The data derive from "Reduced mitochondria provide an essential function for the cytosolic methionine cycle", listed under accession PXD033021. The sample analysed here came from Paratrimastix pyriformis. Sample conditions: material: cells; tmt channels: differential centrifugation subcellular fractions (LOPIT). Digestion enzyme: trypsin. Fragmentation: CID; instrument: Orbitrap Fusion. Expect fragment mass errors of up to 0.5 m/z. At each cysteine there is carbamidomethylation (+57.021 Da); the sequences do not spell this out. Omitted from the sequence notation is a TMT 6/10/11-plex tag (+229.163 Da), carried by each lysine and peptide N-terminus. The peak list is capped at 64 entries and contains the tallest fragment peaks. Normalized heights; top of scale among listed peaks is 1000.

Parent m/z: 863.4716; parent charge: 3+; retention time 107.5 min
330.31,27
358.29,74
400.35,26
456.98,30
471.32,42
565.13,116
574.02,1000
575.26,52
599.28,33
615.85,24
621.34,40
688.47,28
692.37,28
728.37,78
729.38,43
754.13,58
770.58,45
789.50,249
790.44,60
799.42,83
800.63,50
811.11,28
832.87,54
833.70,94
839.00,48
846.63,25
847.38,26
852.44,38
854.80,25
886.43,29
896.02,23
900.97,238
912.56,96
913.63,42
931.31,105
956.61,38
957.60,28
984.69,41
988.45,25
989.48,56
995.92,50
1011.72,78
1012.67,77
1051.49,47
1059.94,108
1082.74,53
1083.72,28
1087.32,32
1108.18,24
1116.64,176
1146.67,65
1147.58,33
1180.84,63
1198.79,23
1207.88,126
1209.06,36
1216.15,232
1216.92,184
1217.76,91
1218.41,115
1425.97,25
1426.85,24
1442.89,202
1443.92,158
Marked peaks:
| m/z | ion |
|---|---|
| 621.34 | y6 |
| 692.37 | y7 +A |
| 1146.67 | y9 +KP |
| 574.02 | y9^2+ |
| 688.47 | y11^2+ +ND |
| 754.13 | y12^2+ +M |
| 839.00 | y14^2+ +VA |
| 931.31 | y16^2+ +AL |
| 1059.94 | y18^2+ +QE |
| 358.29 | b1 +Q |
| 471.32 | b2 +I |
| 599.28 | b3 +Q |
| 728.37 | b4 +E |
| 799.42 | b5 +A |
| 912.56 | b6 +L |
| 1011.72 | b7 +V |
| 1082.74 | b8 +A |
| 1442.89 | b11 +MND |
| 900.97 | b12^2+ +K |
| 984.69 | b14^2+ +PA |
| 1207.88 | b19^2+ |
| 330.31 | a1 |
| 789.50 | y8 or y13^2+ |
| 729.38 | b4 iso1 |
| 913.63 | b6 iso1 |
| 1083.72 | b8 iso1 |
| 1147.58 | y9 iso1 |
| 1443.92 | b11 iso1 |
Interpretation: QIQEALVAMNDKPAGFGQGR
Reliability: 99%
Molecular formula: C107[13C]8H188N30[15N]2O33S
Calculated mass: 2587.3946 Da
Precursor error: -0.6 ppm
Source protein: Ufm1-specific protease 2 (PAPYR_4349, A0ABQ8USA4)
Residues: 481-500
Observed mass: 2587.393 Da
Stretches of unproven order: N10-D11, G15-G19